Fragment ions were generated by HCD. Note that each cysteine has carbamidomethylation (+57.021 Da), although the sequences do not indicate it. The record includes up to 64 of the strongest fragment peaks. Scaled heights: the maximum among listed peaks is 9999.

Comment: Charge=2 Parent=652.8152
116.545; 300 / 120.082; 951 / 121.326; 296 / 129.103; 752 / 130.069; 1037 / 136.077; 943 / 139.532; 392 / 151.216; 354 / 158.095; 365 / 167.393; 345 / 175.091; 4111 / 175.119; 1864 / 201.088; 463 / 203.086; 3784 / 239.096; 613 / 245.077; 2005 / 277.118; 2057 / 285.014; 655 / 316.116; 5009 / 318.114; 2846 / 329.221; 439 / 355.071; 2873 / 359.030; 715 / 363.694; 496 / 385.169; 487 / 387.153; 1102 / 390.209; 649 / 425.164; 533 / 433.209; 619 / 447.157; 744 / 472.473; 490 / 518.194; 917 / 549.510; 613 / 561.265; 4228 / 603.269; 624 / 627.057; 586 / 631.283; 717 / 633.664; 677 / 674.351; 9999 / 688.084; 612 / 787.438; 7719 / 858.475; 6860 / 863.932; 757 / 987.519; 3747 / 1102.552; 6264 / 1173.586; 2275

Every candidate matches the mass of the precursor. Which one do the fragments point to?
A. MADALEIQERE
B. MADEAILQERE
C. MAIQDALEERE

B.

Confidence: 99%
Explained peaks: 433.21 [y(3)], 561.27 [y(4)], 674.35 [y(5)], 787.44 [y(6)], 858.48 [y(7)], 987.52 [y(8)], 1102.55 [y(9)], 1173.59 [y(10)], 203.09 [b(2)], 318.11 [b(3)], 447.16 [b(4)], 518.19 [b(5)], 631.28 [b(6)], 175.09 [a(2)], 201.09 [EA internal], 245.08 [DE internal], 316.12 [ADE internal], 387.15 [ADEA internal]